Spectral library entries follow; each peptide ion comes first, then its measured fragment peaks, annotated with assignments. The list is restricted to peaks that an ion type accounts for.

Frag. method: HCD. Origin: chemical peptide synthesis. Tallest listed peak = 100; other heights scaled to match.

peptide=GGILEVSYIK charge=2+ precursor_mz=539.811
115.05 1 b2
130.09 3 y1-NH3
147.11 12 y1
199.18 6 internal IL-CO
200.14 10 a3
215.14 2 internal LE-CO
227.18 7 internal IL
228.13 78 b3
243.13 8 internal LE
260.20 6 y2
313.22 14 a4
341.22 20 b4
342.20 1 internal LEV
356.22 1 internal ILE
417.24 1 y7-H2O^2+
423.26 9 y3
426.25 26 y7^2+
442.27 7 a5
452.25 2 b5-H2O
470.26 10 b5
482.79 11 y8^2+
510.29 24 y4
530.81 6 p-H2O^2+
569.33 5 b6
609.36 47 y5
656.36 2 b7
720.39 4 y6-H2O
738.40 100 y6
801.41 1 b8-H2O
819.43 1 b8
833.48 2 y7-H2O
851.49 89 y7
932.51 2 b9
964.57 1 y8
Probability: 99%

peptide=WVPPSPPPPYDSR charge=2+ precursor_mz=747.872
258.16 2 a2
262.15 5 y2
282.14 3 internal PPS
286.15 2 b2
464.73 2 y8^2+
556.77 1 y10^2+
605.30 100 y11^2+
831.40 1 y7
928.45 3 y8
1015.48 1 y9
1112.54 3 y10
1209.59 3 y11
Probability: 99%

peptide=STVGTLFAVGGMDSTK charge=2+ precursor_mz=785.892
147.11 3 y1
161.09 2 a2
171.08 2 b2-H2O
189.09 6 b2
248.16 3 y2
258.14 2 internal TVG
270.14 20 b3-H2O
288.16 3 b3
327.16 2 b4-H2O
335.19 6 y3
345.18 7 b4
371.23 2 internal VGTL
428.21 14 b5-H2O
446.22 10 b5
450.22 8 y4
531.31 6 a6
541.30 32 b6-H2O
559.31 18 b6
581.26 4 y5
633.31 2 y13-H2O^2+
638.28 24 y6
642.32 4 y13^2+
678.39 2 a7
682.85 10 y14-H2O^2+
688.37 17 b7-H2O
691.85 29 y14^2+
695.30 94 y7
706.38 11 b7
759.40 15 b8-H2O
776.89 84 p-H2O^2+
794.37 48 y8
848.49 2 a9
858.47 18 b9-H2O
865.41 63 y9
876.48 14 b9
933.50 7 b10
990.53 2 b11
1012.48 100 y10
1125.56 31 y11
1226.61 12 y12
1236.60 2 b13
1265.61 2 y13-H2O
1283.63 30 y13
1382.70 5 y14
Probability: 99%